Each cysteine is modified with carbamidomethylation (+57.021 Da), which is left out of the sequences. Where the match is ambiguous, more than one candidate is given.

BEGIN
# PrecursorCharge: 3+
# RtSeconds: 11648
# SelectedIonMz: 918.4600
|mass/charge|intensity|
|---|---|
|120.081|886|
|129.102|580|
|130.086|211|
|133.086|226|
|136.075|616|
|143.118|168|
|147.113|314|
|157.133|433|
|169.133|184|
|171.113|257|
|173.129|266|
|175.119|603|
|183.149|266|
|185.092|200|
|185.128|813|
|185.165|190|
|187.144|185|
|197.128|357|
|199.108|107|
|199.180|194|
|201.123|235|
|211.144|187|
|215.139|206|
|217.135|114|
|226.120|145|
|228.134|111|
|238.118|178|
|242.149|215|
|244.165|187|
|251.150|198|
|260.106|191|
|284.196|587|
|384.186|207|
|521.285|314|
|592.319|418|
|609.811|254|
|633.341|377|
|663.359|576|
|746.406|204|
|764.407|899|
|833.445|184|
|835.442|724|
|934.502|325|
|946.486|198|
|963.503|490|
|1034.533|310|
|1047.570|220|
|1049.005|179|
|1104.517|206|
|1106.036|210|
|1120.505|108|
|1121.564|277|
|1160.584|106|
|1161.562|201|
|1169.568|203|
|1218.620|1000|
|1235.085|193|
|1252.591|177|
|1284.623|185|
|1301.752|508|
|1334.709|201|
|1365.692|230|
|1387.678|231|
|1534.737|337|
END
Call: ALVMQLFQDHGFFPSAQATAAFQAR with an M+1 precursor (0.90)
Monoisotopic mass: 2751.3591 Da
Matched intensity: 58%
Backbone bonds with an ion: 15 of 24
Protein match: Protein capicua homolog (CIC, Q96RK0)
Residues whose order the peaks leave open: A1-L2, Q5-L6, F7-F12, F22-A24
Peak annotations: 175.119 is y1 | 521.285 is y4 | 592.319 is y5 | 663.359 is y6 | 764.407 is y7 | 835.442 is y8 | 963.503 is y9 | 1034.533 is y10 | 1121.564 is y11 | 1218.620 is y12 | 609.811 is y12^2+ | 1365.692 is y13 | 1049.005 is y19^2+ | 1169.568 is y21^2+ | 1235.085 is y22^2+ | 1284.623 is y23^2+ | 185.128 is b2 | 284.196 is b3 | 1387.678 is b12 | 1534.737 is b13 | 746.406 is y7-H2O | 946.486 is y9-NH3 | 1160.584 is y21-H2O^2+ | 157.133 is a2 | 185.092 is int PS | 242.149 is int QL | 260.106 is int MQ | 384.186 is int PSAQ | 120.081 is immonium F

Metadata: The biological material was derived from Homo sapiens. Recorded for this sample: run type: fraction series; strain: HEK293; material: cells; dose: 250 µg peptide; fraction: 06. The digest was prepared with trypsin. The experiment used HCD for fragmentation.